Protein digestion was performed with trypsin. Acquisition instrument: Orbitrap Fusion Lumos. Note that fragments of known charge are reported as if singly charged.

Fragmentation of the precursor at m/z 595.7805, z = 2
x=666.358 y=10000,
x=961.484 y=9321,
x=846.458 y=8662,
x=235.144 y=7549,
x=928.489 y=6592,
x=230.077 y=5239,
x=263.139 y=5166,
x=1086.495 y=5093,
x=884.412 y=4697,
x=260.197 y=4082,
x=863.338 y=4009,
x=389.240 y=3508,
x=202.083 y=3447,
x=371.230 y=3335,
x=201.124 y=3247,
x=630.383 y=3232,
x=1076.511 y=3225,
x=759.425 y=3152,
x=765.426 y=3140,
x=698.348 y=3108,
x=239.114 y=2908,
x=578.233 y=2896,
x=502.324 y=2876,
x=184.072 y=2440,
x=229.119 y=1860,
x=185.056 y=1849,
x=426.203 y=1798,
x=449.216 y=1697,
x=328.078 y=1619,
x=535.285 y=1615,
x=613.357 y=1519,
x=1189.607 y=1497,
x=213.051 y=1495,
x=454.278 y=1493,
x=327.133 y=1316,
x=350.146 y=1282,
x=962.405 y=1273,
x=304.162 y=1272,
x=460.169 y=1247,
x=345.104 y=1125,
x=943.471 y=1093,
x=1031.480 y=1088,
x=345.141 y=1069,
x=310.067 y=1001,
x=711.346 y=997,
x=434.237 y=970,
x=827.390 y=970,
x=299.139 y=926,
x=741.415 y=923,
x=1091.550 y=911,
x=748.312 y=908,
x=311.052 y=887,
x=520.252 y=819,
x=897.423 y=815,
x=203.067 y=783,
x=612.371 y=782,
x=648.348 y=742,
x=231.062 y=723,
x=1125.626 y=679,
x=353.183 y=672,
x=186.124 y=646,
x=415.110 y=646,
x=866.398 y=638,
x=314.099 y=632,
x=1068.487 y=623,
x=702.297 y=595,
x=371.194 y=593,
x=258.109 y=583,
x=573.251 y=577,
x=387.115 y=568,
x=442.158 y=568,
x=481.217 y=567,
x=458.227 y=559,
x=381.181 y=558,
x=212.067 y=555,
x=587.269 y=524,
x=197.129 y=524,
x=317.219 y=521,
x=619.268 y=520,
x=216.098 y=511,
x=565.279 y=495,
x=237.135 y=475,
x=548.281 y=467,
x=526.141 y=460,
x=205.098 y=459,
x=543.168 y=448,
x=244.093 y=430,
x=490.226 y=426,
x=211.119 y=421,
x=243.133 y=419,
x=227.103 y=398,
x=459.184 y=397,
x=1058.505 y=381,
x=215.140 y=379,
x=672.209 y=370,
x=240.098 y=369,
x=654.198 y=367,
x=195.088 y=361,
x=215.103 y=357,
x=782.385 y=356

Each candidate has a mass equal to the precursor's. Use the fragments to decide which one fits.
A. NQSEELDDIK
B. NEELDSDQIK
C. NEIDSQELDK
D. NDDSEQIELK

Answer: D
Counting the matched b and y ions gives 3 for A, 3 for B, 2 for C and 10 for D.

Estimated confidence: very strong, 99%
Ion assignments:
961.484	y8
846.458	y7
230.077	b2
260.197	y2
389.240	y3
202.083	a2
371.230	y3-H2O
630.383	y5
1076.511	y9
759.425	y6
502.324	y4
328.078	b3-NH3
613.357	y5-NH3
213.051	b2-NH3
460.169	internal-DSEQ
345.104	b3
943.471	y8-H2O
345.141	internal-SEQ
741.415	y6-H2O
612.371	y5-H2O
353.183	internal-EQI-H2O
415.110	b4-NH3
371.194	internal-EQI
458.227	internal-SEQI
212.067	b2-H2O
587.269	prec-NH3++
543.168	b5-H2O
1058.505	y9-H2O
672.209	b6-NH3